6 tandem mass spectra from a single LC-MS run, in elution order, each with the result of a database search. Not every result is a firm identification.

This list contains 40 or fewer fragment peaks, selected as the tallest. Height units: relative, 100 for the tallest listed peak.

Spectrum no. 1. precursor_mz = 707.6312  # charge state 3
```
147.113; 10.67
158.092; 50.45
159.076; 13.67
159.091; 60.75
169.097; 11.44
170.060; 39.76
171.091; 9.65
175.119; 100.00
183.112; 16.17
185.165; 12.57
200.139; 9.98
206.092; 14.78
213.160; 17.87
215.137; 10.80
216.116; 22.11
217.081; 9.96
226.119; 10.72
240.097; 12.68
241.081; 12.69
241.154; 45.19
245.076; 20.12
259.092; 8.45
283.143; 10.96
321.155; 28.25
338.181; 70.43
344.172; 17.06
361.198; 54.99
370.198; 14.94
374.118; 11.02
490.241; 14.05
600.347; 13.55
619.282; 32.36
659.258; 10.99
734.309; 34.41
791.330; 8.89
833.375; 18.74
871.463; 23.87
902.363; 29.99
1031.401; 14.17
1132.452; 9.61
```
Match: [Carbamidomethyl]-WEREEDEEQVDEEWR
Estimated confidence: 20%
Not ruled out: WEREED[Carbamidomethyl]EEQVDEEWR (15%); WEREE[Carbamidomethyl]DEEQVDEEWR (10%); WE[Carbamidomethyl]REEDEEQVDEEWR (10%)
Peak identities, taking the likeliest candidate: {"y1": 175.119, "imm W": 159.091, "y2": 361.198, "y1-NH3": 158.092, "y5": 734.309, "y4": 619.282, "b6": 902.363, "a1": 216.116, "internal ED": 245.076, "y6": 833.375, "y2-NH3": 344.172, "b7": 1031.401, "y3": 490.241, "internal EE-H2O": 241.081, "internal EED": 374.118, "y10-NH3^2": 659.258, "internal ED-CO": 217.081, "internal EE": 259.092}

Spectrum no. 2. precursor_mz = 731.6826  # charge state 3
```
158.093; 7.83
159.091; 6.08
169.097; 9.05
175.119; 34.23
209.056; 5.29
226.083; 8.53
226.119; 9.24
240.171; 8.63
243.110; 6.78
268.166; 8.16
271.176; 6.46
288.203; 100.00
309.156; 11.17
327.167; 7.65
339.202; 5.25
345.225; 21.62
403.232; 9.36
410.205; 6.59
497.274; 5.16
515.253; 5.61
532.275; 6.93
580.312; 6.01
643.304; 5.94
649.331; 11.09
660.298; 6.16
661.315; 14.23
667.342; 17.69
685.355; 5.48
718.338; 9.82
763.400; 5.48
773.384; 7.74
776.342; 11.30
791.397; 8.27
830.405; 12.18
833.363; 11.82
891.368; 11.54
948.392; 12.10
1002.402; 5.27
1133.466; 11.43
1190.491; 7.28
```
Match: [Carbamidomethyl]-IPAGTTSYLVNQDDEEDLR
Estimated confidence: 35%
Not ruled out: [Carbamidomethyl]-LPAGTTSYLVNQDDEEDLR (35%)
Peak identities, taking the likeliest candidate: {"y2": 288.203, "y1": 175.119, "b7-H2O": 667.342, "y5": 661.315, "b8-H2O": 830.405, "y7": 891.368, "y9": 1133.466, "y6": 776.342, "y3": 403.232, "internal PAG": 226.119, "internal PA": 169.097, "a2": 240.171, "b2": 268.166, "y1-NH3": 158.093, "internal PAGT": 327.167, "y4": 532.275, "internal NQ": 243.110, "y2-NH3": 271.176, "b6-H2O": 580.312, "y5-H2O": 643.304, "y4-NH3": 515.253, "b7": 685.355, "y8-NH3": 1002.402, "b3": 339.202, "b5": 497.274}

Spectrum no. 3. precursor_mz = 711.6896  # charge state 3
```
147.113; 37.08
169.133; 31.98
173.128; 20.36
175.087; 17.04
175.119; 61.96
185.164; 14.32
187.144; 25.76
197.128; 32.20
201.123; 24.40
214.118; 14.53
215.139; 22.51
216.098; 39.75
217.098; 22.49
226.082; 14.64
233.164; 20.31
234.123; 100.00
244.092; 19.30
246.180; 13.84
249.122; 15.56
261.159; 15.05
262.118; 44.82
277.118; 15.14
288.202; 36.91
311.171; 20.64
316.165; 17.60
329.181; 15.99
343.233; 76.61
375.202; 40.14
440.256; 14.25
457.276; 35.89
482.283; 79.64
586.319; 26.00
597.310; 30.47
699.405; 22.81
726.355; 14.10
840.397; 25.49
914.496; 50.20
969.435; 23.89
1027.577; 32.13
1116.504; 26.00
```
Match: NFLSGSD[Carbamidomethyl]DNVISQIENPVK
Estimated confidence: 35%
Not ruled out: NFLSGSDD[Carbamidomethyl]NVISQIENPVK (35%)
Peak identities, taking the likeliest candidate: {"a2": 234.123, "y3": 343.233, "y8": 914.496, "b2": 262.118, "b3": 375.202, "internal SQ": 216.098, "y1": 147.113, "y4": 457.276, "internal PV": 197.128, "y9": 1027.577, "internal PV-CO": 169.133, "y5": 586.319, "internal LS": 201.123, "y6": 699.405, "internal NPV": 311.171, "internal LS-CO": 173.128, "internal FL-CO": 233.164, "internal EN": 244.092, "internal ISQ": 329.181, "internal FL": 261.159, "internal EN-H2O": 226.082, "internal NV": 214.118, "y2": 246.180}

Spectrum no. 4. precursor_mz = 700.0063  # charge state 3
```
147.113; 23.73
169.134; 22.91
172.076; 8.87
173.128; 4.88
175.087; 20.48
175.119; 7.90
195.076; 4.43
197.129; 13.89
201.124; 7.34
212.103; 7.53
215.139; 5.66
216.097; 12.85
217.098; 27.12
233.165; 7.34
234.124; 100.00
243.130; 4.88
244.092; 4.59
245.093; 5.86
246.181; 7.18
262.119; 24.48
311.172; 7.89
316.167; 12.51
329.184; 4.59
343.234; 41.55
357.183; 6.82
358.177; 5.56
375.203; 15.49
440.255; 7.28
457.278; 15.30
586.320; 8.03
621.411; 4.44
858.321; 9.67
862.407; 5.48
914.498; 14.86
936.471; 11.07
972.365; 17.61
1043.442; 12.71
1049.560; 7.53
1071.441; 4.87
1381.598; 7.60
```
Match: NFLSGSDDNVISQIENPVK plus a sodium ion in place of a proton (+21.982 Da), site not determined
Estimated confidence: 90%
Peak identities: {"a2": 234.124, "y3": 343.234, "b2": 262.119, "y1": 147.113, "internal PV-CO": 169.134, "b9": 972.365, "b3": 375.203, "y4": 457.278, "y8": 914.498, "internal PV": 197.129, "internal SQ": 216.097, "a10": 1043.442, "b8": 858.321, "y5": 586.320, "internal NPV": 311.172, "b13-H2O": 1381.598, "internal NP": 212.103, "internal LS": 201.124, "y4-NH3": 440.255, "y2": 246.181, "b2-NH3": 245.093, "b3-NH3": 358.177, "y16^2": 862.407, "internal LS-CO": 173.128, "b10": 1071.441, "internal EN": 244.092, "internal ISQ": 329.184}

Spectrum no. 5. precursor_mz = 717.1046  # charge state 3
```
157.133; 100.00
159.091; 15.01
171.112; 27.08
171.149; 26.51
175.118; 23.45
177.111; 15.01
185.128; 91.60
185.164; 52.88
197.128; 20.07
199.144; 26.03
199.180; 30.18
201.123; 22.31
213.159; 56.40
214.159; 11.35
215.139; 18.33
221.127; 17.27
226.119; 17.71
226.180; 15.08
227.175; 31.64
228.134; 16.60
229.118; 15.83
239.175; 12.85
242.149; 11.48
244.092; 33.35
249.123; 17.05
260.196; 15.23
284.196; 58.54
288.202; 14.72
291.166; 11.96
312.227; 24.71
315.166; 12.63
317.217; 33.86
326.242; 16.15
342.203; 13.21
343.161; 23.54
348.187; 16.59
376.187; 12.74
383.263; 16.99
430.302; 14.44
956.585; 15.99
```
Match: AIVVLLVNEGK[Carbamidomethyl]GNLELLGLK
Estimated confidence: 30%
Not ruled out: AIVVLLVNE[Carbamidomethyl]GKGNLELLGLK (5%)
Peak identities, taking the likeliest candidate: {"a2": 157.133, "b2": 185.128, "b3": 284.196, "y3": 317.217, "internal IVV": 312.227, "internal VNE": 343.161, "b4": 383.263, "internal VLL": 326.242, "y2": 260.196, "y4": 430.302}

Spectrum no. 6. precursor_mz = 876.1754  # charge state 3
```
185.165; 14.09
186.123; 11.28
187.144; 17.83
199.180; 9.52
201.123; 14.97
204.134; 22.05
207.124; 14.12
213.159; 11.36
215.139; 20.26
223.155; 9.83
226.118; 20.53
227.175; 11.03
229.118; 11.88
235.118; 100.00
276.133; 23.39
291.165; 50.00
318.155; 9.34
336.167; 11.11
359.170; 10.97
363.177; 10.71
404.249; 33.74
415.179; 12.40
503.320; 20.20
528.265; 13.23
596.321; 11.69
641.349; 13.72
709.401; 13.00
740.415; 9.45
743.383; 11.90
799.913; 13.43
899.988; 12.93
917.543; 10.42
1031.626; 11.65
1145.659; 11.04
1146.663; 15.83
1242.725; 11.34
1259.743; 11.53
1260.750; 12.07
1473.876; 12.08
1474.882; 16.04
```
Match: AKPHTIFLPQHIDADLILVVLSGK picked at isotope +1
Estimated confidence: 55%
Peak identities: {"y3": 291.165, "y4": 404.249, "y2": 204.134, "y5": 503.320, "internal PHTIFL": 709.401, "internal IDAD": 415.179, "internal PHTIF": 596.321, "y12": 1242.725, "y2-H2O": 186.123, "internal PHT": 336.167, "internal PQH": 363.177, "internal PHT-H2O": 318.155}

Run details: Digested with trypsin. Fragmentation technique: HCD.